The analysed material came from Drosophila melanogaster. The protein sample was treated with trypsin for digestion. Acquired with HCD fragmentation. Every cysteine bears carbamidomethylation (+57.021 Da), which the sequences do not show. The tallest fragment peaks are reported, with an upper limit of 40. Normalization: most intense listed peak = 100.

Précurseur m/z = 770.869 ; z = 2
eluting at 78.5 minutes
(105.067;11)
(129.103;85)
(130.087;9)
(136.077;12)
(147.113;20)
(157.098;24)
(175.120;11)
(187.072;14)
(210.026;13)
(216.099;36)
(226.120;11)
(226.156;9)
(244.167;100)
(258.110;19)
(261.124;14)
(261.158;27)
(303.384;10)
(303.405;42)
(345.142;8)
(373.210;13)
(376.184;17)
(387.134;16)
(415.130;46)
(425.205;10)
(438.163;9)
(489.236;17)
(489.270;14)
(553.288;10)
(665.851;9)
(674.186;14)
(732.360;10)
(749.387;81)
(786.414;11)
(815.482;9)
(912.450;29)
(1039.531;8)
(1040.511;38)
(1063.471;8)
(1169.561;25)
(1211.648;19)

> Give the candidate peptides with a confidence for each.
GVSQEGAYPYIDNK
Estimated probability: 99%

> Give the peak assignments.
m/z 147.113: y1
m/z 261.158: y2
m/z 376.184: y3
m/z 489.270: y4
m/z 749.387: y6
m/z 912.450: y7
m/z 1040.511: y9
m/z 1169.561: y10
m/z 157.098: b2
m/z 130.087: y1-NH3
m/z 732.360: y6-NH3
m/z 226.120: b3-H2O
m/z 129.103: a2
m/z 187.072: int EG
m/z 216.099: int SQ
m/z 258.110: int QE
m/z 261.124: int YP
m/z 345.142: int SQE
m/z 489.236: int PYID
m/z 136.077: imm Y

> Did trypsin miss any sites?
None were missed.